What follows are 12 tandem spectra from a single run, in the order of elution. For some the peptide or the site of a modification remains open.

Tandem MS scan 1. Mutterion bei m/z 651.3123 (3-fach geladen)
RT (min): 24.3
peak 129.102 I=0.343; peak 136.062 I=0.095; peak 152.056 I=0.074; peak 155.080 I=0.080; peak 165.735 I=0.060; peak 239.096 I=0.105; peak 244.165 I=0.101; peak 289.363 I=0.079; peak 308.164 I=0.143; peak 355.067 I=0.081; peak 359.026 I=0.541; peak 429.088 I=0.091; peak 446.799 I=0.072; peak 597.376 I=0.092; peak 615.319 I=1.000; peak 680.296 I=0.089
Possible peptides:
- KATEGQGS[Phospho]EQKIPGATNR (outside chance, 35%)
- KAT[Phospho]EGQGSEQKIPGATNR (outside chance, 20%)
The fragments leave the site open.
Identified fragments (top candidate):
308.16: b6²⁺
615.32: b6

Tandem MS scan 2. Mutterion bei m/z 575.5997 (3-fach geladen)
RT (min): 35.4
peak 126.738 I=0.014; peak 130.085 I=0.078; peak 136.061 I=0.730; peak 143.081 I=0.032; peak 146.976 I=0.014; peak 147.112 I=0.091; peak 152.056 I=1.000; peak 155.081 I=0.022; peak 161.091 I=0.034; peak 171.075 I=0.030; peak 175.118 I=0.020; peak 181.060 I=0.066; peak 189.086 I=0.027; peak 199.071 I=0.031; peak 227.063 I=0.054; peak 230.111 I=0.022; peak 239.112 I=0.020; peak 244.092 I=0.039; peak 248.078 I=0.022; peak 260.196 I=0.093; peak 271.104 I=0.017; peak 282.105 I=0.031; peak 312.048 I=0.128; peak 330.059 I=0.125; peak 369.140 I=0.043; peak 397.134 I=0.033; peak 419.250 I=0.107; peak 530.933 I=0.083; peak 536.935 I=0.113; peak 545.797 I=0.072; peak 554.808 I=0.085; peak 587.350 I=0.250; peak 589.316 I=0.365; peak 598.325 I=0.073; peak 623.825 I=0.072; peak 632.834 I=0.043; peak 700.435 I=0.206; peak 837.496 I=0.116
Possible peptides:
- QDTSSS[Phospho]TTHLAQQLK (favoured, 65%)
- QDTSSST[Phospho]THLAQQLK (outside chance, 20%)
- QDTSS[Phospho]STTHLAQQLK (outside chance, 10%)
The fragments leave the site open.
Identified fragments (top candidate):
130.09: y1-NH3
147.11: y1
227.06: b2-NH3
244.09: b2
260.20: y2
419.25: y7²⁺
554.81: y10-H3PO4²⁺
587.35: y5
598.33: y11-H3PO4²⁺
700.44: y6
837.50: y7

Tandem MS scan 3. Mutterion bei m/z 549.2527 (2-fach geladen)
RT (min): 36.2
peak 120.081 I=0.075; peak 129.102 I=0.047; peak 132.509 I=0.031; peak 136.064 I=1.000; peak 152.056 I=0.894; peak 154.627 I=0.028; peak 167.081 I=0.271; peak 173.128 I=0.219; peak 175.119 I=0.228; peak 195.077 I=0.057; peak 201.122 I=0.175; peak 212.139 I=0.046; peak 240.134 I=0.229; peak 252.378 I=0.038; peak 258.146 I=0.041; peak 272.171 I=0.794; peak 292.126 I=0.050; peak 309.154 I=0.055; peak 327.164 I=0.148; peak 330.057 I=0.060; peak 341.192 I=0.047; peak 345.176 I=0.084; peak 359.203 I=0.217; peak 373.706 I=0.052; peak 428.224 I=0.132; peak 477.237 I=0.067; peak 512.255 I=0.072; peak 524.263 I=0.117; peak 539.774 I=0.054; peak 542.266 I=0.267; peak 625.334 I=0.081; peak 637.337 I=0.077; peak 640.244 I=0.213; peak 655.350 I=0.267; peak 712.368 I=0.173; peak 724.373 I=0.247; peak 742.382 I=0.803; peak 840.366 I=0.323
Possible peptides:
- GSISLNSS[Phospho]PR (probable, 90%)
- GSISLNS[Phospho]SPR (outside chance, 10%)
The fragments leave the site open.
Identified fragments (top candidate):
173.13: int(SI-CO)
175.12: y1
201.12: int(SI)
240.13: b3-H2O
258.15: b3
272.17: y2
327.16: b4-H2O
341.19: y3-H3PO4
345.18: b4
428.22: y4-H3PO4
542.27: y5-H3PO4
640.24: y5
655.35: y6-H3PO4
742.38: y7-H3PO4
840.37: y7

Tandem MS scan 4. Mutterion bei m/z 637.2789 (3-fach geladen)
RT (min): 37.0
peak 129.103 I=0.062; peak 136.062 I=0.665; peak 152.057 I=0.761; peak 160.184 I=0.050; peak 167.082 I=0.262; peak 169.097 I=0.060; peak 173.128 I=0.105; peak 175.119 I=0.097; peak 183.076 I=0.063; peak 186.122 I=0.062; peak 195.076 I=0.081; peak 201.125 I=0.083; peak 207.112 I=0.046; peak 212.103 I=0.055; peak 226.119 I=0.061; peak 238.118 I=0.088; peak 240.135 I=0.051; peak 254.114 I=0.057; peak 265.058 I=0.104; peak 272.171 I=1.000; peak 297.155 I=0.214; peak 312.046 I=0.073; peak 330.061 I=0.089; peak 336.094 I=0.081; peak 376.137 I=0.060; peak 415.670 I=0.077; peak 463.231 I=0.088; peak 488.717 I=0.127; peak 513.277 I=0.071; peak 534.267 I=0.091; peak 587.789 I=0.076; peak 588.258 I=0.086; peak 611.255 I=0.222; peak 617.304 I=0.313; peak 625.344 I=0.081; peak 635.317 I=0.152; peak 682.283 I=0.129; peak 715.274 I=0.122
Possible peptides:
- S[Phospho]PAGPAATPAQAQAAST[Phospho]PR (probable, 85%)
- S[Phospho]PAGPAATPAQAQAAS[Phospho]TPR (outside chance, 15%)
The fragments leave the site open.
Identified fragments (top candidate):
167.08: b2-H3PO4
169.10: int(PA)
175.12: y1
226.12: int(PAG)
238.12: b3-H3PO4
240.14: int(PAA)
265.06: b2
272.17: y2
297.16: int(PAQ)
336.09: b3
463.23: b6-H3PO4
513.28: y5-H3PO4
534.27: b7-H3PO4
611.26: y5
635.32: b8-H3PO4
715.27: b8-H2O

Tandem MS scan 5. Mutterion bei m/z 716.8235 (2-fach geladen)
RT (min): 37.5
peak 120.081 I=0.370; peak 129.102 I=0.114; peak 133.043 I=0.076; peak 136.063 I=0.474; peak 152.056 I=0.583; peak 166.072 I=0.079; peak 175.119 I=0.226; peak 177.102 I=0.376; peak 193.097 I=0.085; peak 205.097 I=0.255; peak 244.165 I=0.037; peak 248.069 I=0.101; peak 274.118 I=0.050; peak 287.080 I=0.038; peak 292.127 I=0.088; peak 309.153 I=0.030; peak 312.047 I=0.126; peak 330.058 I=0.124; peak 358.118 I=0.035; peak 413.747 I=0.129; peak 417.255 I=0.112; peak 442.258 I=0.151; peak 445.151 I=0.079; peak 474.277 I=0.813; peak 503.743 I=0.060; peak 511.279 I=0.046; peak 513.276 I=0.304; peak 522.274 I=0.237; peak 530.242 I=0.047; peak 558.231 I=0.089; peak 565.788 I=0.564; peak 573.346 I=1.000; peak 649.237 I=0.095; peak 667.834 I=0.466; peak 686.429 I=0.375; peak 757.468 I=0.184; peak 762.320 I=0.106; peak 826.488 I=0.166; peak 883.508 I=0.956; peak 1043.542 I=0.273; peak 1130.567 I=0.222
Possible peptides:
- GFSC[Carbamidomethyl]GS[Phospho]AIVGGGKR (secure, 99%)
Identified fragments:
120.08: imm(F)
133.04: imm(C(cam))
175.12: y1
177.10: a2
205.10: b2
248.07: int(SC[Carbamidomethyl])
274.12: b3-H2O
292.13: b3
413.75: y9-H3PO4²⁺
417.26: y4
442.26: y10-H3PO4²⁺
474.28: y5
522.27: y11-H3PO4²⁺
565.79: y12-H3PO4²⁺
573.35: y6
649.24: b7-H3PO4
667.83: precursor-H3PO4²⁺
686.43: y7
757.47: y8
762.32: b8-H3PO4
826.49: y9-H3PO4
883.51: y10-H3PO4
1043.54: y11-H3PO4
1130.57: y12-H3PO4

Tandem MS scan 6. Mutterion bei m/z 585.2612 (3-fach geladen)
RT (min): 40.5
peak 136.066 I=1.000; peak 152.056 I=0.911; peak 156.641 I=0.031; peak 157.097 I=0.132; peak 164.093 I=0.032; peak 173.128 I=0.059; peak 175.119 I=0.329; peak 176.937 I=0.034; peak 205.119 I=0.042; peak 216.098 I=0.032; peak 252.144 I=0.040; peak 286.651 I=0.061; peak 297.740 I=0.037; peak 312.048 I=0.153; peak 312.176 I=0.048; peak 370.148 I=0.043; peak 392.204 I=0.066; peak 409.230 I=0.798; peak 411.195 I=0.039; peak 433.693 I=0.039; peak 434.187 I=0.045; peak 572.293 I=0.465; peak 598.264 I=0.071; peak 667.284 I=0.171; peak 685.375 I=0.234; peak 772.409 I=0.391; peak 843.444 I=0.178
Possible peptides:
- S[Phospho]YHDLSQASLYPHR (probable, 90%)
- SYHDLS[Phospho]QASLYPHR (outside chance, 5%)
The fragments leave the site open.
Identified fragments (top candidate):
175.12: y1
205.12: y3²⁺
216.10: int(SQ)
286.65: y4²⁺
312.18: y2
370.15: b3-H3PO4
392.20: y3-NH3
409.23: y3
572.29: y4
598.26: b5-H3PO4
685.38: y5
772.41: y6
843.44: y7

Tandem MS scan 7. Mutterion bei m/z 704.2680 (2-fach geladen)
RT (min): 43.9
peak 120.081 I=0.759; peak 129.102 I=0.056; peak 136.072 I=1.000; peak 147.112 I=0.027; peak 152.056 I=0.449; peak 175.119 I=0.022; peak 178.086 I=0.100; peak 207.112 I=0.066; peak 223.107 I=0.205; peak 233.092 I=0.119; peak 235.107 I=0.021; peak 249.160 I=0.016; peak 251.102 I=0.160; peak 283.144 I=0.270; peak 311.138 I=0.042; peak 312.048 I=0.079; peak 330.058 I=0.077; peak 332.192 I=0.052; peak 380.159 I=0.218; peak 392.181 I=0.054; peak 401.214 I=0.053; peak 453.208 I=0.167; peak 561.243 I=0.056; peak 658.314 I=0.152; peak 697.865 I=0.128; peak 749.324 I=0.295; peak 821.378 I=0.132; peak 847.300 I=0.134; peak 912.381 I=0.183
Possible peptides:
- YSFYS[Phospho]TC[Carbamidomethyl]SGQK (uncertain, 45%)
- YSFYST[Phospho]C[Carbamidomethyl]SGQK (uncertain, 45%)
- YSFYSTC[Carbamidomethyl]S[Phospho]GQK (outside chance, 10%)
The fragments leave the site open.
Identified fragments (top candidate):
120.08: imm(F)
129.10: y1-H2O
147.11: y1
207.11: int(SF-CO)
223.11: a2
233.09: b2-H2O
235.11: int(SF)
251.10: b2
283.14: int(FY-CO)
311.14: int(FY)
332.19: y3
380.16: b3-H2O
401.21: y4-H2O
749.32: y7-H3PO4
847.30: y7
912.38: y8-H3PO4

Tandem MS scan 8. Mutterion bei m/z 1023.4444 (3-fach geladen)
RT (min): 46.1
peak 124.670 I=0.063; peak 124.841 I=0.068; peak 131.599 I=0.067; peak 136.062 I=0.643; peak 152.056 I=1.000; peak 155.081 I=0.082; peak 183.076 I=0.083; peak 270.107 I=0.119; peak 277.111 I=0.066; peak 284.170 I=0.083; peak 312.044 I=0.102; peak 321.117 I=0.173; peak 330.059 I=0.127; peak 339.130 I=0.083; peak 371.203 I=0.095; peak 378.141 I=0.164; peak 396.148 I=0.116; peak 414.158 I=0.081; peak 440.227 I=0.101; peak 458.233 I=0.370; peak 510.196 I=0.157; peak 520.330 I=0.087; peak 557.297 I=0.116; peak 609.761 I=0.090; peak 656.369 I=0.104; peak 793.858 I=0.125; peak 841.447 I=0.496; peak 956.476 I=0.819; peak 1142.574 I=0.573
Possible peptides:
- EASSGGGGS[Phospho]SSNFHINVEESVDGQVVSSHK (outside chance, 20%)
- EASSGGGGSS[Phospho]SNFHINVEESVDGQVVSSHK (outside chance, 20%)
- EASSGGGGSSS[Phospho]NFHINVEESVDGQVVSSHK (outside chance, 20%)
- EASS[Phospho]GGGGSSSNFHINVEESVDGQVVSSHK (outside chance, 10%)
The fragments leave the site open.
Identified fragments (top candidate):
183.08: b2-H2O
270.11: b3-H2O
284.17: y2
371.20: y3
414.16: b5-H2O
440.23: y4-H2O
458.23: y4
557.30: y5
656.37: y6
841.45: y8
956.48: y9
1142.57: y11

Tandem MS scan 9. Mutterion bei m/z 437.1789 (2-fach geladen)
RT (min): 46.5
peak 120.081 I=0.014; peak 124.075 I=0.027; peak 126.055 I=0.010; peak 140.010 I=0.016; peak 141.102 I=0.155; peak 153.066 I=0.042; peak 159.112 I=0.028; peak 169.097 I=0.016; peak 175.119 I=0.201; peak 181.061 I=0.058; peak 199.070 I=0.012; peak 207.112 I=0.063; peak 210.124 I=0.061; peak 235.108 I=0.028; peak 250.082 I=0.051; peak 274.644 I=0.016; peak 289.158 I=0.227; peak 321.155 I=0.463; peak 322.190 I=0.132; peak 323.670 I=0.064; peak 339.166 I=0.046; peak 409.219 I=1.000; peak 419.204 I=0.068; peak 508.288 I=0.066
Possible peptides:
- [Gln->pyro-Glu]-QSS[Phospho]VSFR (probable, 85%)
- [Gln->pyro-Glu]-QS[Phospho]SVSFR (outside chance, 10%)
The fragments leave the site open.
Identified fragments (top candidate):
120.08: imm(F)
175.12: y1
181.06: b2-H2O
199.07: b2
207.11: int(SF-CO)
235.11: int(SF)
289.16: y5-H3PO4²⁺
322.19: y2
409.22: y3
508.29: y4

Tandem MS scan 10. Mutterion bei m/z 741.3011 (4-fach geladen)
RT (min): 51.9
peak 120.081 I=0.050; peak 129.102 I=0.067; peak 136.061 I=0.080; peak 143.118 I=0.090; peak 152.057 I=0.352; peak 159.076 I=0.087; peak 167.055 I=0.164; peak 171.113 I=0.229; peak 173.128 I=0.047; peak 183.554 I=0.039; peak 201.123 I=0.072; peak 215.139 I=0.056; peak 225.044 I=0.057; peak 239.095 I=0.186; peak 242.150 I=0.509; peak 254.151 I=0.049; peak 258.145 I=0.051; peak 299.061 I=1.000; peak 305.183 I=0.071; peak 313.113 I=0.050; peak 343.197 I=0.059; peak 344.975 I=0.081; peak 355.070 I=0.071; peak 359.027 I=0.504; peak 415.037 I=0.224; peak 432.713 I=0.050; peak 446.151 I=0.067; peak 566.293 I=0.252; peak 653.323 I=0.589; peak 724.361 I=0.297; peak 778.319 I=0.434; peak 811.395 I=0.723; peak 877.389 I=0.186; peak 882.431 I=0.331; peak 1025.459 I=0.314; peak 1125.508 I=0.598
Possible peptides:
- DSQDAS[Phospho]AEQSDHDDEVASLASASGGFGTK (outside chance, 35%)
- DSQDASAEQSDHDDEVAS[Phospho]LASASGGFGTK (outside chance, 25%)
- DSQDASAEQS[Phospho]DHDDEVASLASASGGFGTK (outside chance, 25%)
The fragments leave the site open.
Identified fragments (top candidate):
120.08: imm(F)
129.10: y1-H2O
258.15: int(VAS)
305.18: y3
313.11: b3-H2O
343.20: int(ASLA)
432.71: y10-H2O²⁺
446.15: b4
566.29: y6
653.32: y7
724.36: y8
811.40: y9
882.43: y10
Another precursor seems to contribute: GLAITFVSDENDAK (2+), giving b2 171.11, b3 242.15, y7 778.32, y8 877.39, y10 1125.51

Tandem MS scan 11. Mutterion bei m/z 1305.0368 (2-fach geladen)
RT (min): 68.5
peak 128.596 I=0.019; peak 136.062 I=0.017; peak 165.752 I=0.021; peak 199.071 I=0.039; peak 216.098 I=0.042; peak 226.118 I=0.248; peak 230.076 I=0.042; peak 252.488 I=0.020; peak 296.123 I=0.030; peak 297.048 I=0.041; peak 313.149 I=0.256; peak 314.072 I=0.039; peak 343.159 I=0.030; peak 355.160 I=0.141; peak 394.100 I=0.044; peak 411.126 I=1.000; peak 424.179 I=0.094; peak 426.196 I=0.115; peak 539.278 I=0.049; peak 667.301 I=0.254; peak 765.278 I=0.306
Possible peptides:
- DNLTLWTADNAGEEGGEAPQEPQS[Phospho] (uncertain, 60%)
Identified fragments:
216.10: y2-H3PO4
226.12: int(PQ)
230.08: b2
297.05: y2-NH3
313.15: y3-H3PO4
314.07: y2
343.16: b3
355.16: int(PQE)
394.10: y3-NH3
411.13: y3
426.20: b4-H2O
539.28: b5-H2O
667.30: y6-H3PO4
765.28: y6

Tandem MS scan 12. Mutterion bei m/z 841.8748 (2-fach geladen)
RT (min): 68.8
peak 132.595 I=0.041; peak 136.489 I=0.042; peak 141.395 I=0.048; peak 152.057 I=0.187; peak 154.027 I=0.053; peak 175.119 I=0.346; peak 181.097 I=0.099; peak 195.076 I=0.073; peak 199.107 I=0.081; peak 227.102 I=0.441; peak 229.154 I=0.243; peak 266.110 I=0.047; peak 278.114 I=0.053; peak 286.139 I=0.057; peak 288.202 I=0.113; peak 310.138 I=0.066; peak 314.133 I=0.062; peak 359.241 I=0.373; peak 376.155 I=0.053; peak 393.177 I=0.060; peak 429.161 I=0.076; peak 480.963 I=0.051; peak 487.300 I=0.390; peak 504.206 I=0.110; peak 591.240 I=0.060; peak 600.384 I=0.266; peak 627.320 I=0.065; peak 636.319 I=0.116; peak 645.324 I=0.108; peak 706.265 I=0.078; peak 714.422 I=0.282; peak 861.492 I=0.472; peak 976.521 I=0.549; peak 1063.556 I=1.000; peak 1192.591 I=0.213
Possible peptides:
- [Gln->pyro-Glu]-QTT[Phospho]PESDFNLQALR (favoured, 65%)
- [Gln->pyro-Glu]-QT[Phospho]TPESDFNLQALR (outside chance, 30%)
The fragments leave the site open.
Identified fragments (top candidate):
175.12: y1
195.08: b2-H2O
199.11: int(PE-CO)
227.10: int(PE)
288.20: y2
314.13: int(PES)
359.24: y3
393.18: b4-H3PO4
429.16: int(PESD)
487.30: y4
600.38: y5
636.32: y11-H2O²⁺
645.32: y11²⁺
714.42: y6
861.49: y7
976.52: y8
1063.56: y9
1192.59: y10

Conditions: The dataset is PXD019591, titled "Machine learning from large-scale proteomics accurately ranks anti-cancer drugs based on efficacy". The material is from Homo sapiens. Recorded for this sample: material: cancer cell line. Proteolysis was carried out with trypsin. Spectra were acquired on Q Exactive Plus.